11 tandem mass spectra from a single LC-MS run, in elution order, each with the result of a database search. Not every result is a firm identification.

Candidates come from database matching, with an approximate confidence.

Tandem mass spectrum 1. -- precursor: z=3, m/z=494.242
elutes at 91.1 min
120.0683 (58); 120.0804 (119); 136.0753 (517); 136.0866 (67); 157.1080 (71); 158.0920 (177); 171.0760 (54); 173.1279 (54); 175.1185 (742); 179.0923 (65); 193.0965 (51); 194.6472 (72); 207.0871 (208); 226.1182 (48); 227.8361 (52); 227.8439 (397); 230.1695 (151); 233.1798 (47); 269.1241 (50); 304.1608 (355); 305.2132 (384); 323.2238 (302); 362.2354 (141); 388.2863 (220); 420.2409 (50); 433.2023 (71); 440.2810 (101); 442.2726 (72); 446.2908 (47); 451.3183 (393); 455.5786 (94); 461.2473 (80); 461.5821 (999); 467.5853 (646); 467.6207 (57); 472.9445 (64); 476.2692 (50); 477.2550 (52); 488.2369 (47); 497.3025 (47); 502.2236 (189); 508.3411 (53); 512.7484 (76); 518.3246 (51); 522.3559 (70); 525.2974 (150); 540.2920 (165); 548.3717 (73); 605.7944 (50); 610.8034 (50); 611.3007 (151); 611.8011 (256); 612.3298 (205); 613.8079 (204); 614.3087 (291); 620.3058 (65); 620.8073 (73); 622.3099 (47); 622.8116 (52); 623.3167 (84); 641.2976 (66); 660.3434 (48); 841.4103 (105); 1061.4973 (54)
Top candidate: (tmtpro)-GYSIRS(ph)EER - secure
Modified residues: a TMTpro tag on the N-terminus and phosphorylation on S6; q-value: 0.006; Taxon: Homo sapiens; Observed mass: 1479.704 Da
Assigned peaks: y1 175.1185; y2 304.1608; y3 433.2023; b1 362.2354; b2 525.2974; b3 612.3298; y1-18 157.1080; y1-17 158.0920; y4-98 502.2236; b7-98^2+ 540.2920; a2 497.3025; p-98^3+ 461.5821; p-18^3+ 488.2369; Imm-Y 136.0753; tag ion 305.2132

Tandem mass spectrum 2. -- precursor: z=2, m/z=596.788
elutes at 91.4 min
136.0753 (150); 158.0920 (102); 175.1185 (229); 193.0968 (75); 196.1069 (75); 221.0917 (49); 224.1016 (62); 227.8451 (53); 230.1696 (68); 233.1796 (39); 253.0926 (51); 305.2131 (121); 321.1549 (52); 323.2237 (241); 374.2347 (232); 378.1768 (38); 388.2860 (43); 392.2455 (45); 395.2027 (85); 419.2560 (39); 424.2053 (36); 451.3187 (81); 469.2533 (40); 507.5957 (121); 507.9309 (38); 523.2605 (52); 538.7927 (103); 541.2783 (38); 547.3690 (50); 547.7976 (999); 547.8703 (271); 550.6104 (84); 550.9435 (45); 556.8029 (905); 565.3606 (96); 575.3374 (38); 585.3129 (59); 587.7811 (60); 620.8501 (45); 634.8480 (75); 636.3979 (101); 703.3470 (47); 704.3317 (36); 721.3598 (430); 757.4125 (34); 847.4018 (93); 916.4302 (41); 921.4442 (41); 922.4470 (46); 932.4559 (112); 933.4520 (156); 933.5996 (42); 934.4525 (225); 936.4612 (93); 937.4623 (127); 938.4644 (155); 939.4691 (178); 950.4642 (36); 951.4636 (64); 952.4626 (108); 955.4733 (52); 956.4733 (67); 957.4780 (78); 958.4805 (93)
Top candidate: (tmtpro)-S(ph)PTQGYR - secure
Modified residues: a TMTpro tag on the N-terminus and phosphorylation on S1; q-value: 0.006; Taxon: Homo sapiens; Observed mass: 1191.561 Da
Assigned peaks: y1 175.1185; y3 395.2027; y4 523.2605; y6 721.3598; y1-17 158.0920; y2-17 321.1549; y3-17 378.1768; y6-18 703.3470; y6-17 704.3317; b5-98 757.4125; a2 541.2783; p-98^2+ 547.7976; p-18^2+ 587.7811; Imm-Y 136.0753; tag ion 305.2131

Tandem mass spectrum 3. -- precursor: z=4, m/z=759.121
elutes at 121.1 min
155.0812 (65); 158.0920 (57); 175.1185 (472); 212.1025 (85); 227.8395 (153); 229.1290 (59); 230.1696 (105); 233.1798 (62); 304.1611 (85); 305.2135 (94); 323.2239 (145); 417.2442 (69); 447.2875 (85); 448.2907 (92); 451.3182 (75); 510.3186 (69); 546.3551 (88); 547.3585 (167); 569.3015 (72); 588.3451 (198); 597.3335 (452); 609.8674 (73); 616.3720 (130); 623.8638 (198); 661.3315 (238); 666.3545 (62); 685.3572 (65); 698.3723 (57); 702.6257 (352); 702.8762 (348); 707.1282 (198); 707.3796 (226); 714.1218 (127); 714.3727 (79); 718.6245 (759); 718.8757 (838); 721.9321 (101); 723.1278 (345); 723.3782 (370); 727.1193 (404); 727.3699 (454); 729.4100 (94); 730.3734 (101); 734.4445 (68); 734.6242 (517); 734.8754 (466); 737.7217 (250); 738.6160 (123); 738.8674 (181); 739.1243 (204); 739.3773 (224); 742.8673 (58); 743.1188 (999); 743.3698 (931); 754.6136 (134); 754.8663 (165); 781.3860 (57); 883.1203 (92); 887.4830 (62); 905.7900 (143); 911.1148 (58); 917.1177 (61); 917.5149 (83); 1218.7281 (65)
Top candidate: (tmtpro)-TARPFGIQAPGGTSQM(ox)ERS(ph)PM(ox)LER - favoured; or (tmtpro)-TARPFGIQAPGGTS(ph)QM(ox)ERSPM(ox)LER - outside chance
These differ only in where the modification sits.
Taxon: Homo sapiens; Observed mass: 3032.455 Da
Assigned peaks for the first candidate: y1 175.1185; y2 304.1611; y3 417.2442; y5 661.3315; b8^2+ 588.3451; b9^2+ 623.8638; b12^2+ 729.4100; b15^2+ 887.4830; y1-17 158.0920; y5-64 597.3335; b3-17 616.3720; b6-17 917.5149; p-98^4+ 734.6242; p-64^4+ 743.1188; p-18^4+ 754.6136; p-17^4+ 754.8663; tag ion 305.2135; p-98^4+ isotope 734.8754; p-64^4+ isotope 743.3698

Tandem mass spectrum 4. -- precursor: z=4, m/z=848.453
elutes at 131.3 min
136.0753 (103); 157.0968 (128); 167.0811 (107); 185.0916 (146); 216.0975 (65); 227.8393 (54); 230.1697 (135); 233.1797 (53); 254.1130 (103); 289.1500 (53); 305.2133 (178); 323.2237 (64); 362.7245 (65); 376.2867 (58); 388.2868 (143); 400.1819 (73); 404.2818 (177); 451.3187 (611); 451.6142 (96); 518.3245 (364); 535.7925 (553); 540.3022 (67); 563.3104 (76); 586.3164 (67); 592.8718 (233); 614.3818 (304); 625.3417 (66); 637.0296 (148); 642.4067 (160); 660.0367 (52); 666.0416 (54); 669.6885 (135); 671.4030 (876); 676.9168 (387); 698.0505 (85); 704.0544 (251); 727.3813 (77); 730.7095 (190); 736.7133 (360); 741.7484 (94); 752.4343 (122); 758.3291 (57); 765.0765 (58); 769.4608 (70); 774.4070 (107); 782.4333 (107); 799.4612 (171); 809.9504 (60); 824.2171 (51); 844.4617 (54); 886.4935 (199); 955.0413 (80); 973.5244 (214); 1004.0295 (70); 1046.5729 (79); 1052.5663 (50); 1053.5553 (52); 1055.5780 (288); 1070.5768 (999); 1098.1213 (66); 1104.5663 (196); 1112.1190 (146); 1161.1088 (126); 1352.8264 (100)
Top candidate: (tmtpro)-VNPHK(tmtpro)VS(ph)PASSVDSNIPSSQGYK(tmtpro) - secure
Modified residues: a TMTpro tag on the N-terminus, a TMTpro tag on K5, phosphorylation on S7 and a TMTpro tag on K23; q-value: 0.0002; Taxon: Homo sapiens; Observed mass: 3389.783 Da
Assigned peaks: y1 451.3187; y2 614.3818; y3 671.4030; y4 799.4612; y5 886.4935; y6 973.5244; y7 1070.5768; y7^2+ 535.7925; b1 404.2818; b2 518.3245; b4 752.4343; b5^2+ 592.8718; b6^2+ 642.4067; b9^2+ 809.9504; b9^3+ 540.3022; b13^2+ 1004.0295; b13^3+ 669.6885; b15^2+ 1104.5663; b15^3+ 736.7133; b16^2+ 1161.1088; b16^3+ 774.4070; y4-17 782.4333; y7-18 1052.5663; y7-17 1053.5553; b7-98 1352.8264; b7-98^2+ 676.9168; b10-18^2+ 844.4617; b13-98^2+ 955.0413; b15-98^2+ 1055.5780; b16-98^2+ 1112.1190; a1 376.2867; int(PS-28) 157.0968; int(PS-18) 167.0811; int(PS) 185.0916; int(SQ) 216.0975; int(PSSQ) 400.1819; Imm-Y 136.0753; tag ion 305.2133

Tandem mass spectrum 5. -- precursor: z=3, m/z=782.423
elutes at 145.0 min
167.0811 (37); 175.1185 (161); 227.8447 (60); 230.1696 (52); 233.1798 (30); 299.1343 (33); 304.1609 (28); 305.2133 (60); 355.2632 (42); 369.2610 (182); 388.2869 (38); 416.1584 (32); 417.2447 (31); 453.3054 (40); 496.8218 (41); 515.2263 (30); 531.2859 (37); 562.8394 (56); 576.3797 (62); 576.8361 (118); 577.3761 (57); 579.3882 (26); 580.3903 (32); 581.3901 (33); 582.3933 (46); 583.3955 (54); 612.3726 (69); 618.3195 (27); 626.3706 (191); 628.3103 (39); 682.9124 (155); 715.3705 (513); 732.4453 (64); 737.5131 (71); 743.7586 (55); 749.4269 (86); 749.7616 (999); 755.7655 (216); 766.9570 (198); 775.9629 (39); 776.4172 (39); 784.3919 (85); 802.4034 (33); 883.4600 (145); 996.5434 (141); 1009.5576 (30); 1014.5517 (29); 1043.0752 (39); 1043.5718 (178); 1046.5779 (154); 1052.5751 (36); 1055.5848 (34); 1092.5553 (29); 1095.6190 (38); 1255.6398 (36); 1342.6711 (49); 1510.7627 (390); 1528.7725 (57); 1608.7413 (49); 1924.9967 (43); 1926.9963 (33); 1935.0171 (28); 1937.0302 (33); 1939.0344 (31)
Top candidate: (tmtpro)-K(tmtpro)PASC(cam)VLVS(ph)PSNLER - secure
Modified residues: a TMTpro tag on the N-terminus, a TMTpro tag on K1, carbamidomethylation on C5 and phosphorylation on S9; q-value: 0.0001; Taxon: Homo sapiens; Observed mass: 2344.247 Da
Assigned peaks: y1 175.1185; y2 304.1609; y3 417.2447; y4 531.2859; y5 618.3195; y6 715.3705; y14 1608.7413; b1 737.5131; b1^2+ 369.2610; b3^2+ 453.3054; b4^2+ 496.8218; b5^2+ 576.8361; b6^2+ 626.3706; b7^2+ 682.9124; b8^2+ 732.4453; y7-98 784.3919; y8-98 883.4600; y9-98 996.5434; y10-98 1095.6190; y11-98 1255.6398; y12-98 1342.6711; y14-98 1510.7627; b9-98^2+ 766.9570; p-98^3+ 749.7616; p-18^3+ 776.4172; int(PSN) 299.1343; int(PASC(cam)) 416.1584; int(PASC(cam)V) 515.2263; int(PASC(cam)VL) 628.3103; tag ion 305.2133

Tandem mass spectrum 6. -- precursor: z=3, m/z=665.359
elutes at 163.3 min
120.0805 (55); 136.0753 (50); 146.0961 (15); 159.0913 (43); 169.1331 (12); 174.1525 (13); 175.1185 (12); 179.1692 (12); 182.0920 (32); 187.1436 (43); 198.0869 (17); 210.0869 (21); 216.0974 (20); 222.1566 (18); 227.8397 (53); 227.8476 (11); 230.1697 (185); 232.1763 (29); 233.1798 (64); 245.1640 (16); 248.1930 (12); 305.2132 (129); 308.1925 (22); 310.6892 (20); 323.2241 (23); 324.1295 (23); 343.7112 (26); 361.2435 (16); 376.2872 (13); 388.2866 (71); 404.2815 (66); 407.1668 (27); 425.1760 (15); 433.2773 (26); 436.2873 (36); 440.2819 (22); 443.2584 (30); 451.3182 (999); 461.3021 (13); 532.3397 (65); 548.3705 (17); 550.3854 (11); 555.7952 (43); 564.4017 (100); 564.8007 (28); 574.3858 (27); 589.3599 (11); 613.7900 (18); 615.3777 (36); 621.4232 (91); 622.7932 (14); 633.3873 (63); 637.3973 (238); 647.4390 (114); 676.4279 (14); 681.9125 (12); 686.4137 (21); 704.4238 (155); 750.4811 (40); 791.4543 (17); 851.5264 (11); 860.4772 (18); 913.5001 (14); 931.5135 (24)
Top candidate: (tmtpro)-VQTASS(ph)ANTLWK(tmtpro) - probable
Modified residues: a TMTpro tag on the N-terminus, phosphorylation on S6 and a TMTpro tag on K12; Taxon: Homo sapiens; Observed mass: 1993.055 Da
Assigned peaks: y1 451.3182; y2 637.3973; y3 750.4811; y4 851.5264; b1 404.2815; b2 532.3397; b3 633.3873; b4 704.4238; b5 791.4543; y2-17^2+ 310.6892; b3-18 615.3777; b4-18 686.4137; b6-98 860.4772; b7-98 931.5135; a1 376.2872; a4 676.4279; int(NT-18) 198.0869; int(NT) 216.0974; Imm-W 159.0913; tag ion 305.2132

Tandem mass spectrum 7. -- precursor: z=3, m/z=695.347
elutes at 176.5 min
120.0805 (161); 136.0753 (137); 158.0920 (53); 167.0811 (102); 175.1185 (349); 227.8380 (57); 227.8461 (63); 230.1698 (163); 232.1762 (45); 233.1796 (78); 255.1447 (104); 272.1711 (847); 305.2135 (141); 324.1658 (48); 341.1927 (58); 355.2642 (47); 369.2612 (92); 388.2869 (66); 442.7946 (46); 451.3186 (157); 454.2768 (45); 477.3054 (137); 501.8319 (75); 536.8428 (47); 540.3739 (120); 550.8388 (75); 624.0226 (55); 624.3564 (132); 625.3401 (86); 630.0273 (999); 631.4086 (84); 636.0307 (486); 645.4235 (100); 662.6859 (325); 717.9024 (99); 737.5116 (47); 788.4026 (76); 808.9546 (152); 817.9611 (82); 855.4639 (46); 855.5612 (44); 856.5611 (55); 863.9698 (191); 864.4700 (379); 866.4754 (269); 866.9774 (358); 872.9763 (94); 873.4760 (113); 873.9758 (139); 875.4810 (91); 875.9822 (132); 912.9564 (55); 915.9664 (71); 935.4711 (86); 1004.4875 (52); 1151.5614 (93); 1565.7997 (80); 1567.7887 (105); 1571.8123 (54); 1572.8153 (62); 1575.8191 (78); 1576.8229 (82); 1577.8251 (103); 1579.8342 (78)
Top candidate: (tmtpro)-K(tmtpro)FS(ph)FYGNLS(ph)PR - secure
Modified residues: a TMTpro tag on the N-terminus, a TMTpro tag on K1, phosphorylation on S3 and phosphorylation on S9; Taxon: Homo sapiens; Observed mass: 2083.019 Da
Assigned peaks: y1 175.1185; y2 272.1711; b1 737.5116; b1^2+ 369.2612; b2^2+ 442.7946; y1-17 158.0920; y2-17 255.1447; y3-98 341.1927; y4-98 454.2768; y6-98 625.3401; y7-98 788.4026; y8-98 935.4711; b3-98^2+ 477.3054; b4-98^2+ 550.8388; b7-98^2+ 717.9024; p-98^3+ 662.6859; Imm-F 120.0805; Imm-Y 136.0753; tag ion 305.2135

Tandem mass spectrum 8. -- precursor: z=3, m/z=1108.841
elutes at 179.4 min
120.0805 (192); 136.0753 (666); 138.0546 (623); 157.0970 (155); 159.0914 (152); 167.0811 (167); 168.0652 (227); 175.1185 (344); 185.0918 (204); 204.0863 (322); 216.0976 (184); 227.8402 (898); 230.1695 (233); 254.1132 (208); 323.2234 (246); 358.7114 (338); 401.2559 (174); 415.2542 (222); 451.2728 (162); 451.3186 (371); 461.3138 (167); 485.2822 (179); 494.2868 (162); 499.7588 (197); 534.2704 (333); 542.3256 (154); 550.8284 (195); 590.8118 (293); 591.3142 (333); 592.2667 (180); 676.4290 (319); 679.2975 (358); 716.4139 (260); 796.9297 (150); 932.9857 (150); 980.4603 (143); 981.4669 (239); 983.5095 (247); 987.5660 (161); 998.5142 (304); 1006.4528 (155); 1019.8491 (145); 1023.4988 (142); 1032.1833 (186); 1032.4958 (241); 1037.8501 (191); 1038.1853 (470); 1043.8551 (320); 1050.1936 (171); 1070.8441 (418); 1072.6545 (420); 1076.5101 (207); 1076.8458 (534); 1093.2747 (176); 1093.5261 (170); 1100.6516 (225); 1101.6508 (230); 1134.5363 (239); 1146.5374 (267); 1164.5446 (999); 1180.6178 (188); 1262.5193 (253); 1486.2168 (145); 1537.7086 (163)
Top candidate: (tmtpro)-RWS(ph)LASLPSSGYGTNTPSSTLSSSS(ph)SSR - outside chance; or (tmtpro)-RWS(ph)LASLPSSGYGTNTPSSTLSSSSSS(ph)R - outside chance; or (tmtpro)-RWS(ph)LASLPSSGYGTNTPSSTLSS(ph)SSSSR - outside chance; or (tmtpro)-RWS(ph)LASLPSSGYGTNTPSSTLSSS(ph)SSSR - outside chance
These differ only in where the modification sits.
Observed mass: 3323.501 Da
Assigned peaks for the first candidate: y1 175.1185; y12 1262.5193; b1 461.3138; b5 998.5142; b5^2+ 499.7588; b15^2+ 981.4669; y6-98 592.2667; y7-98 679.2975; y10-98 980.4603; y12-98 1164.5446; y16-98 1537.7086; b3-98 716.4139; b3-98^2+ 358.7114; b4-98^2+ 415.2542; b6-98 987.5660; b6-98^2+ 494.2868; b6-18^2+ 534.2704; b7-98 1100.6516; b7-18 1180.6178; b7-98^2+ 550.8284; b7-18^2+ 590.8118; int(PS-28) 157.0970; int(PS-18) 167.0811; int(PS) 185.0918; int(TN) 216.0976; Imm-Y 136.0753; Imm-W 159.0914; b7-18^2+ isotope 591.3142; b7-98 isotope 1101.6508

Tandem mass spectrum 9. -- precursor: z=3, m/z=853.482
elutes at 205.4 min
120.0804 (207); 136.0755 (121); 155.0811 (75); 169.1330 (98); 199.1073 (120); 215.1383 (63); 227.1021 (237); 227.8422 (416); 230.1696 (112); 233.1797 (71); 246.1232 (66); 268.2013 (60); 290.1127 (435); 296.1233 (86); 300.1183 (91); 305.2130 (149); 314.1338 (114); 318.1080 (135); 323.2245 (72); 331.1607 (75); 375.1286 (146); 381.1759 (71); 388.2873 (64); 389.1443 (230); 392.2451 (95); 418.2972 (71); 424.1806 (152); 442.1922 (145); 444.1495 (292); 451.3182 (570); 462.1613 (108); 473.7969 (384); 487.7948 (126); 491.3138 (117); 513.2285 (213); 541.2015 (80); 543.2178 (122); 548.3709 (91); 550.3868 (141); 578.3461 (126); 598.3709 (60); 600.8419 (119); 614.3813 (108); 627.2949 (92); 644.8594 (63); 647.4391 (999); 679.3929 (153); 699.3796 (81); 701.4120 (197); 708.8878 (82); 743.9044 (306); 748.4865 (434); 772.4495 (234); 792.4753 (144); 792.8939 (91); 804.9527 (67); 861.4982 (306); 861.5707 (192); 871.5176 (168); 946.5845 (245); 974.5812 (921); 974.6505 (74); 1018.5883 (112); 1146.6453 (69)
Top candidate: (tmtpro)-SVSTLS(ph)LPESQALLTPVK(tmtpro) - secure
Modified residues: a TMTpro tag on the N-terminus, phosphorylation on S6 and a TMTpro tag on K18; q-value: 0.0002; Taxon: Homo sapiens; Observed mass: 2557.424 Da
Assigned peaks: y1 451.3182; y2 550.3868; y3 647.4391; y4 748.4865; y5 861.5707; y6 974.6505; b1 392.2451; b2 491.3138; b3 578.3461; b4 679.3929; b5 792.4753; b6-98 861.4982; b7-98 974.5812; int(PES-18) 296.1233; int(PES) 314.1338; int(PESQ) 442.1922; int(PESQA) 513.2285; tag ion 305.2130

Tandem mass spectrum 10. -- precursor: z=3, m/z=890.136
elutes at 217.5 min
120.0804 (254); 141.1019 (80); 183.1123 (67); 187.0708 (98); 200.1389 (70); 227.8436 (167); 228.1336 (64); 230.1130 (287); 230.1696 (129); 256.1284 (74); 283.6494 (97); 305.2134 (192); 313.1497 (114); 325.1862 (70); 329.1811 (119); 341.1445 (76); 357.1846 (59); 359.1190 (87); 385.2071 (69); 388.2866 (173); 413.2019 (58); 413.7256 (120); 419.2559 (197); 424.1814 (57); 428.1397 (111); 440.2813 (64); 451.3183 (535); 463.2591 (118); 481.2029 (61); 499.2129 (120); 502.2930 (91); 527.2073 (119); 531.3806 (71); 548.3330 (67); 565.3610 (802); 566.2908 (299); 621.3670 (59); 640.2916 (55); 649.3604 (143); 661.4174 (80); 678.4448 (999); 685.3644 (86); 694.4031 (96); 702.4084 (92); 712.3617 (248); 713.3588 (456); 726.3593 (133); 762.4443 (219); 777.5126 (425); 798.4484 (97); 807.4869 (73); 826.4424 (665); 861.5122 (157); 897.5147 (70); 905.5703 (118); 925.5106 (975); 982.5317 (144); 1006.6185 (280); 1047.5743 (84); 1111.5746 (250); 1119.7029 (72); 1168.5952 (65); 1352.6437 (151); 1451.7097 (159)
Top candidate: (tmtpro)-NM(ox)FLVGEGDS(ph)VITQVLNK(tmtpro) - secure
Modified residues: a TMTpro tag on the N-terminus, oxidation on M2, phosphorylation on S10 and a TMTpro tag on K18; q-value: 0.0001; Taxon: Homo sapiens; Observed mass: 2667.386 Da
Assigned peaks: y1 451.3183; y2 565.3610; y3 678.4448; y4 777.5126; y5 905.5703; y6 1006.6185; y7 1119.7029; b1 419.2559; b2 566.2908; b3 713.3588; b4 826.4424; b5 925.5106; b6 982.5317; b7 1111.5746; b8 1168.5952; y2-17 548.3330; y3-17 661.4174; b2-64 502.2930; b3-64 649.3604; b4-64 762.4443; b5-64 861.5122; b7-64 1047.5743; b10-98 1352.6437; b11-98 1451.7097; a3 685.3644; a4 798.4484; a5 897.5147; int(GE) 187.0708; int(QV-28) 200.1389; int(QV) 228.1336; int(TQ) 230.1130; int(TQV) 329.1811; int(GEGD) 359.1190; int(S(ph)VIT) 481.2029; Imm-F 120.0804; tag ion 305.2134

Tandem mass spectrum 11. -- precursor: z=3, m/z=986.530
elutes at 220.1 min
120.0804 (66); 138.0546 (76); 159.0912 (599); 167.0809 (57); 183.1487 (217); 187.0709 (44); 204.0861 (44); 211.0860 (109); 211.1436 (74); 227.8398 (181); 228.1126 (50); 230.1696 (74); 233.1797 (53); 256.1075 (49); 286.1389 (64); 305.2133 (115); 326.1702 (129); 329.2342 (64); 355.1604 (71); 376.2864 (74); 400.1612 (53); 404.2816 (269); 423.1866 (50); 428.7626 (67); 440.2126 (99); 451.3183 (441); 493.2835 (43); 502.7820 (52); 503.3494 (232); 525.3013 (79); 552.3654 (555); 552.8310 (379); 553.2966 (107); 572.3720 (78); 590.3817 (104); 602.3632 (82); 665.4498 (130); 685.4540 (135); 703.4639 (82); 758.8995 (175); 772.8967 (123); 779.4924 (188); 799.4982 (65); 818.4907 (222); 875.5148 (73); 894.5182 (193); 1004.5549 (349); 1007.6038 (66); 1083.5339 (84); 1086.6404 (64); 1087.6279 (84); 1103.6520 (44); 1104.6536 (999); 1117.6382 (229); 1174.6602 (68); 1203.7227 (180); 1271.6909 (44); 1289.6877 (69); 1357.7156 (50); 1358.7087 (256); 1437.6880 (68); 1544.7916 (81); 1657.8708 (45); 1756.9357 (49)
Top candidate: (tmtpro)-VVS(ph)LNGELGDSWIVPLDNLTK(tmtpro) - secure
Modified residues: a TMTpro tag on the N-terminus, phosphorylation on S3 and a TMTpro tag on K21; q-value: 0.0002; Taxon: Homo sapiens; Observed mass: 2956.568 Da
Assigned peaks: y1 451.3183; y2 552.3654; y3 665.4498; y4 779.4924; y5 894.5182; y6 1007.6038; y7 1104.6536; y7^2+ 552.8310; y8 1203.7227; y8^2+ 602.3632; b1 404.2816; b2 503.3494; b7 1083.5339; y7-18 1086.6404; y7-17 1087.6279; b3-98 572.3720; b4-98 685.4540; b5-98 799.4982; b11-98 1357.7156; b11-18 1437.6880; a1 376.2864; int(PL-28) 183.1487; int(GE) 187.0709; int(PL) 211.1436; int(LGD) 286.1389; int(PLD) 326.1702; int(PLDN) 440.2126; int(PLDNL) 553.2966; Imm-W 159.0912; tag ion 305.2133

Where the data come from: Sample from Homo sapiens. Sample details: method: TMTpro 18-plex, Orbitrap HCD MS2. Enzyme used for proteolysis: trypsin. Fragmentation = HCD.